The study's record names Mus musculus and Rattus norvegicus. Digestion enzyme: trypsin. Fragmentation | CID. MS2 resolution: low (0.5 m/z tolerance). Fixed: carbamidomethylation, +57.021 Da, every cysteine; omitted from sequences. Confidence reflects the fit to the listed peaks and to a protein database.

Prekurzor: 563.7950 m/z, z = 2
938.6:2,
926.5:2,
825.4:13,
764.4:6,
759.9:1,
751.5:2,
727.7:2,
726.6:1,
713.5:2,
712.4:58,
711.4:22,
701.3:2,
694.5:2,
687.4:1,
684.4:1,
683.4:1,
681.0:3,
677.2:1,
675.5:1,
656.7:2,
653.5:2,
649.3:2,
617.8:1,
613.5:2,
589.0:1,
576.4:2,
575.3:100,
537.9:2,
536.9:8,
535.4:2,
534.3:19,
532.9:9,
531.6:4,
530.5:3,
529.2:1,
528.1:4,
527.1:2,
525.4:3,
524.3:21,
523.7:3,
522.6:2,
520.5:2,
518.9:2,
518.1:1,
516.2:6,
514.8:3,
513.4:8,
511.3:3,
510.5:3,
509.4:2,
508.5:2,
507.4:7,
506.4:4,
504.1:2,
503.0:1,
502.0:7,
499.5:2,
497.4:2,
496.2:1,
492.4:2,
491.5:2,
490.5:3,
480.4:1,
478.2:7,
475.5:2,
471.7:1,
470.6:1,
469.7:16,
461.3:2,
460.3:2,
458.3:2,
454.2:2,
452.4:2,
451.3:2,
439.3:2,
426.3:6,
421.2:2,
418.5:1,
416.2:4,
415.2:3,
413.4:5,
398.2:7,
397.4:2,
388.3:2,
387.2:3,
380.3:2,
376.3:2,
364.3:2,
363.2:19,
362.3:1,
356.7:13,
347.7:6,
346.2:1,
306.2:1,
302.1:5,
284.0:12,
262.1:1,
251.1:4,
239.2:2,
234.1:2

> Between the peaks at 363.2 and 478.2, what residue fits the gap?
Spacing 115.0 -> aspartate (D), residue mass 115.0.

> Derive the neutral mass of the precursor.
Subtract 1.00728 from the m/z and multiply the result by 2: 1125.575 Da.

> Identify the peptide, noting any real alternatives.
TSLLHPDSTR (secure)

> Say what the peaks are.
363.2 (y3), 478.2 (y4), 575.3 (y5), 712.4 (y6), 356.7 (y6^2), 825.4 (y7), 469.7 (y8^2), 302.1 (b3), 415.2 (b4), 764.4 (b7), 284.0 (b3-H2O), 534.3 (b5-H2O), 387.2 (a4), 524.3 (a5), 364.3 (y3+i), 535.4 (b5-H2O+i), 576.4 (y5+i), 713.5 (y6+i)